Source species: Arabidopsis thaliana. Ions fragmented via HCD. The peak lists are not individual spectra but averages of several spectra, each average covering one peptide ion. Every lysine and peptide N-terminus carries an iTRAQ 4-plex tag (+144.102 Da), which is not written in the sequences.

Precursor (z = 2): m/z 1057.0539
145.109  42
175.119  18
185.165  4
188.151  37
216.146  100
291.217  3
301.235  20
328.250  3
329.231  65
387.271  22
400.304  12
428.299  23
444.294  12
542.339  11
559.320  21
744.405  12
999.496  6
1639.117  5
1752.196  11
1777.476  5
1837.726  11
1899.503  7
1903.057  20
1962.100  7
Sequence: AIVNSDLGVTPNNDGDVIR (firm)
Modifications: only the fixed ones; Formula: C86[13C]3H149N26[15N]O32; Theoretical neutral mass: 2112.0933 Da; Explained intensity: 80%; Cleavages seen: 8 of 18; From protein: Ribosome-recycling factor, chloroplastic (RRF, Q9M1X0); Residues: 171-189; Organism: Arabidopsis thaliana
Identified fragments: 145.11 = intact tag, 175.12 = y1, 188.15 = a1, 216.15 = b1, 301.24 = a2, 329.23 = b2, 387.27 = y3, 400.30 = a3, 428.30 = b3, 542.34 = b4, 559.32 = y5, 744.41 = b6